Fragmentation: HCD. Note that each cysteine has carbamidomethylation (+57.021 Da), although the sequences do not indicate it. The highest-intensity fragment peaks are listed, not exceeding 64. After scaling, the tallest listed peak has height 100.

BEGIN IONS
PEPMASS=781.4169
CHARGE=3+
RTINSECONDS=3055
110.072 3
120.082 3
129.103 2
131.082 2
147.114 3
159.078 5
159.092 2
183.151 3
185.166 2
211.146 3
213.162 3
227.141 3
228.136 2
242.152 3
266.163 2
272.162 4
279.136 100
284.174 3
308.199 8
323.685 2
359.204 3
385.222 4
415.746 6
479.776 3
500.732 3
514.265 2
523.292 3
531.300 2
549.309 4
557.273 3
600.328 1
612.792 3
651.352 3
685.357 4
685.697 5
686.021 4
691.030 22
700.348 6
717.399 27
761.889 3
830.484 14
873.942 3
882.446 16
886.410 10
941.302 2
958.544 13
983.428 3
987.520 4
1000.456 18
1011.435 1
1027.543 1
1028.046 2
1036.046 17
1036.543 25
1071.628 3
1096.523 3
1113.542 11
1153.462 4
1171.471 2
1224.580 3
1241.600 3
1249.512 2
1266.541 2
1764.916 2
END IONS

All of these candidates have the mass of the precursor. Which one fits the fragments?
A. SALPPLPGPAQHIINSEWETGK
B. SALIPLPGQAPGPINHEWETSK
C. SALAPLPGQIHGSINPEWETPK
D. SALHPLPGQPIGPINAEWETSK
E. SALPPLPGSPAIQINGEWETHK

Option E.

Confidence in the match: confident
Ion assignments: 110.072 is immonium H | 129.103 is y(1)-H2O | 131.082 is a(2) | 147.114 is y(1) | 159.078 is b(2) | 159.092 is immonium W | 266.163 is y(2)-H2O | 272.162 is b(3) | 284.174 is y(2) | 308.199 is int LPP | 385.222 is y(3) | 500.732 is y(8)++ | 514.265 is y(4) | 523.292 is int PGSPAI | 549.309 is int PPLPGS | 557.273 is y(9)++ | 612.792 is y(10)-NH3++ | 691.030 is y(19)+++ | 700.348 is y(5) | 761.889 is y(13)++ | 882.446 is y(16)++ | 886.410 is y(7) | 983.428 is y(8)-NH3 | 987.520 is y(18)++ | 1000.456 is y(8) | 1036.046 is y(19)++ | 1036.543 is y(19)++ isotope | 1096.523 is y(9)-NH3 | 1113.542 is y(9) | 1224.580 is y(10)-NH3 | 1241.600 is y(10)